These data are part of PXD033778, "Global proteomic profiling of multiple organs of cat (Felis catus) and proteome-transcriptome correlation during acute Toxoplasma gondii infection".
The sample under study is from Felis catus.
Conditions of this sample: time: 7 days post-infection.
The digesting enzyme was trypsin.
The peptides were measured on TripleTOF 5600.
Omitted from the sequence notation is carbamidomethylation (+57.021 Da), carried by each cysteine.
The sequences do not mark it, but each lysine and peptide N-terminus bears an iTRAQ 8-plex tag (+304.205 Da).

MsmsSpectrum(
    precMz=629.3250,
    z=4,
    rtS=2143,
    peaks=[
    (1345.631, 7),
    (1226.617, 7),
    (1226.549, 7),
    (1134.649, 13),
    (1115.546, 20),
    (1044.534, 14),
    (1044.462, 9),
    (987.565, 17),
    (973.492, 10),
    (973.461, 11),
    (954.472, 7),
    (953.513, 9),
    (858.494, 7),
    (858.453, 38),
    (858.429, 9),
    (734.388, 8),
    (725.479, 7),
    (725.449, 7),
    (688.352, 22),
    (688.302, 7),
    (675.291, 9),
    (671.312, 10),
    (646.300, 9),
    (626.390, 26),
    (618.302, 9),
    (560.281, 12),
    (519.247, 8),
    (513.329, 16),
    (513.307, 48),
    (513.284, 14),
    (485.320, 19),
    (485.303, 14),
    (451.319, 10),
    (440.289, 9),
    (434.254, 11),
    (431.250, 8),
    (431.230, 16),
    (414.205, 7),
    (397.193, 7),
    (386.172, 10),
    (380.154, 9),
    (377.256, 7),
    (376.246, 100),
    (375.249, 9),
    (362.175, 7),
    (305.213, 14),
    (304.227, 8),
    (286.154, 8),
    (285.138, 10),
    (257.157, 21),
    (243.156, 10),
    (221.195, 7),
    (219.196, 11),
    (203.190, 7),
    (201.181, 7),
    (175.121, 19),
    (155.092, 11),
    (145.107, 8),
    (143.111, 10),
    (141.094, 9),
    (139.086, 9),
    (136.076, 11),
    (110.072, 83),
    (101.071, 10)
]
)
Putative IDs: {"AHIVFDFHQAADGIQEQQR": "99%"}
Modified residues: only the fixed ones
Theoretical neutral mass: 2513.2718 Da
Error: -0.4 ppm
Explained intensity: 53%
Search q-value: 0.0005
Source protein: Adenylosuccinate synthetase isozyme 2 (ADSS2, A0ABI7WL55)
Taxon: Felis catus
Observed mass: 2513.271 Da
Residues whose order the peaks leave open: F5-D6, F7-Q9, G13-Q15
Fragment matches: {"376.246": "b1+", "110.072": "immonium H", "513.307": "b2+", "858.453": "y7+", "626.390": "b3+", "257.157": "b2++", "1115.546": "y10+", "485.320": "a2+", "175.121": "y1+", "987.565": "b6+", "431.230": "y3+", "305.213": "cleaved tag", "560.281": "y4+", "973.461": "y8+", "101.071": "immonium Q", "671.312": "y5-NH3+", "286.154": "y2-NH3+", "725.449": "b4+", "414.205": "y3-NH3+"}